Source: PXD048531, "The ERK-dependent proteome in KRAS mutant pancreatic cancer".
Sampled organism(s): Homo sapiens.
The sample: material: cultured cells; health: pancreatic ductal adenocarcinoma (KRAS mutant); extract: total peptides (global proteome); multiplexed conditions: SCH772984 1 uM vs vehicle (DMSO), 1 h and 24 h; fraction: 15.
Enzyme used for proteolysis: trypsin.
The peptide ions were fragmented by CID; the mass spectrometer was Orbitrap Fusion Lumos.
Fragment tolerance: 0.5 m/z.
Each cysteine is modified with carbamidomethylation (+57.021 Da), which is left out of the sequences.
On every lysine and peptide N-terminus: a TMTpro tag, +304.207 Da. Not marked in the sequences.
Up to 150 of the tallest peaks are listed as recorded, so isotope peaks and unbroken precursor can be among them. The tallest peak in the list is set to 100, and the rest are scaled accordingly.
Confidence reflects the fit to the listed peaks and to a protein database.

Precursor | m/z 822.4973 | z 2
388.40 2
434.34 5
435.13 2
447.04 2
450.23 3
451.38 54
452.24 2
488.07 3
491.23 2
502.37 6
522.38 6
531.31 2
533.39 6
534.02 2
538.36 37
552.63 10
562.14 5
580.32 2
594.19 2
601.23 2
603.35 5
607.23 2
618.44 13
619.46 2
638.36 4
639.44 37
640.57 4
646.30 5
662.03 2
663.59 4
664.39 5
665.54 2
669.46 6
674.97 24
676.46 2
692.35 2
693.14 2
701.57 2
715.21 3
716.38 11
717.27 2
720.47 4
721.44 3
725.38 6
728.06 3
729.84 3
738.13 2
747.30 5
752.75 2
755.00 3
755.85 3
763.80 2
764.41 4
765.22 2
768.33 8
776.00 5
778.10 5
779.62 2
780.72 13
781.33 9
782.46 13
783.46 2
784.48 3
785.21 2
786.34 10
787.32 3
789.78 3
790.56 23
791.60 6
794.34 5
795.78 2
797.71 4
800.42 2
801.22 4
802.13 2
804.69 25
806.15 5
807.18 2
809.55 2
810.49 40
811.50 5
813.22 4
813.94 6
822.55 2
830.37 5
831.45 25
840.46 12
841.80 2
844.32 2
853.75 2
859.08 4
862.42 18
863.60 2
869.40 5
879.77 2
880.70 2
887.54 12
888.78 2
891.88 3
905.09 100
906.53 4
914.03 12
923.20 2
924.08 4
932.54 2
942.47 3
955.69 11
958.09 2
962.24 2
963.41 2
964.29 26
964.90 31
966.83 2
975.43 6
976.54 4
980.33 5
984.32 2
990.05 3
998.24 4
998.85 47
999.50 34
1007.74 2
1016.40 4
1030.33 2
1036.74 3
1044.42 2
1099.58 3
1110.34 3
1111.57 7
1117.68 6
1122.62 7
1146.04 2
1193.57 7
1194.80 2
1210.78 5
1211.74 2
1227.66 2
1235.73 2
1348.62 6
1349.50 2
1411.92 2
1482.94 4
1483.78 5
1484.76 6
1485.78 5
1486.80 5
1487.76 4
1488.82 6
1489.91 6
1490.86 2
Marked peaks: y1+ = 451.38, y6+ = 998.85, b5+ = 862.42, y4+ = 782.46, a3+ = 618.44, y7+ = 1111.57, b7+ = 1122.62, b6+ = 975.43, y3+ = 669.46, y2+ = 522.38, b2+ = 533.39, b3+ = 646.30, y8+ = 1210.78, b6+ isotope = 976.54, b5+ isotope = 863.60, y4+ isotope = 783.46, y1+ isotope = 452.24, y8+ isotope = 1211.74
Candidate: EVLTDIFAK
ID confidence: 0.99
Mods: only the fixed ones
Chemical formula: C64[13C]14H128N12[15N]4O21
Theoretical neutral mass: 1642.9791 Da
Bond coverage: 7 of 8
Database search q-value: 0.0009
Taxon: Homo sapiens
Measured neutral mass: 1642.980 Da
Order not fixed by the main ion series: T4-D5